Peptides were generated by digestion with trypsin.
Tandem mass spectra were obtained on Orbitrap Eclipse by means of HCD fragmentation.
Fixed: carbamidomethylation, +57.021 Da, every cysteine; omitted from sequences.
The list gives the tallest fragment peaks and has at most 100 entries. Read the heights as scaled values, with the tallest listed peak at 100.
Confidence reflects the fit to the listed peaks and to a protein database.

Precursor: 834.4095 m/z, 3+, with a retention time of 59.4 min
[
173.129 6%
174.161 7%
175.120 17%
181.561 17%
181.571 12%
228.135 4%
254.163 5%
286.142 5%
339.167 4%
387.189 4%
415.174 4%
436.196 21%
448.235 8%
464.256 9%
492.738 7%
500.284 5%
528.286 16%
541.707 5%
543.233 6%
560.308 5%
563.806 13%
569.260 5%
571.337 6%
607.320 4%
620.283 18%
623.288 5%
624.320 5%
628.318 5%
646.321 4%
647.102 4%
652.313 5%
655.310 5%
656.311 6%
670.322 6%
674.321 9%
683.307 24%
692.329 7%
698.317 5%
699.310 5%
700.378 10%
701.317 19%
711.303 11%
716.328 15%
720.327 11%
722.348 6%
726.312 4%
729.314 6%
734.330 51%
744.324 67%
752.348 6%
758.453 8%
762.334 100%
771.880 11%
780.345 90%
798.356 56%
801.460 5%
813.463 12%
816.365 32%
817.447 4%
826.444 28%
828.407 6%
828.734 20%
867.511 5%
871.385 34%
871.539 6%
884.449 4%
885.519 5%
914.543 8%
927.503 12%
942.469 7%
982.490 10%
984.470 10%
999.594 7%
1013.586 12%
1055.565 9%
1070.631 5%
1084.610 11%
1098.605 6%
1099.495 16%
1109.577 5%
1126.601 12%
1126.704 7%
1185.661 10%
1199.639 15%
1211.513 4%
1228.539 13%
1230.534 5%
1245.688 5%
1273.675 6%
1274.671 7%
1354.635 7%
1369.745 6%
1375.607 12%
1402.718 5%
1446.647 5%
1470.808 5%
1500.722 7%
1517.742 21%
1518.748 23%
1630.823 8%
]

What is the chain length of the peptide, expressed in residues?
A total of 20 residues.

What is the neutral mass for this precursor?
Take the m/z, subtract 1.00728, multiply what remains by 3, and you get 2500.207 Da.

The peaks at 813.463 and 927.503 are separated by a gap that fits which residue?
The match is asparagine (N): gap 114.040, residue mass 114.043.

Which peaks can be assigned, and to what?
175.120 = y1, 448.235 = y3, 620.283 = y5, 734.330 = y6, 871.385 = y7, 436.196 = y7 2+, 984.470 = y8, 492.738 = y8 2+, 1099.495 = y9, 1228.539 = y10, 1375.607 = y11, 1446.647 = y12, 254.163 = b2, 571.337 = b4, 700.378 = b5, 813.463 = b6, 927.503 = b7, 464.256 = b7 2+, 1055.565 = b8, 528.286 = b8 2+, 1126.601 = b9, 563.806 = b9 2+, 1273.675 = b10, 1402.718 = b11, 1517.742 = b12, 1630.823 = b13, 884.449 = b14 2+, 1211.513 = y10-NH3, 1109.577 = b9-NH3, 1500.722 = b12-NH3, 1098.605 = a9, 828.407 = prec-H2O 3+, 828.734 = prec-NH3 3+, 560.308 = internal-FK[Acetyl]EI, 1274.671 = b10 13C, 1518.748 = b12 13C

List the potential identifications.
RPFK[Acetyl]EINQAFEDLHNGDCLR (98%)

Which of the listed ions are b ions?
b2, b4, b5, b6, b7, b8, b9, b10, b11, b12, b13 and b14.

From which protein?
S-(hydroxymethyl)glutathione dehydrogenase (SFA1, P32771), residues 358 to 377.

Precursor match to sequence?
Using the theoretical m/z of 834.4045, one obtains an error of +6.0 ppm.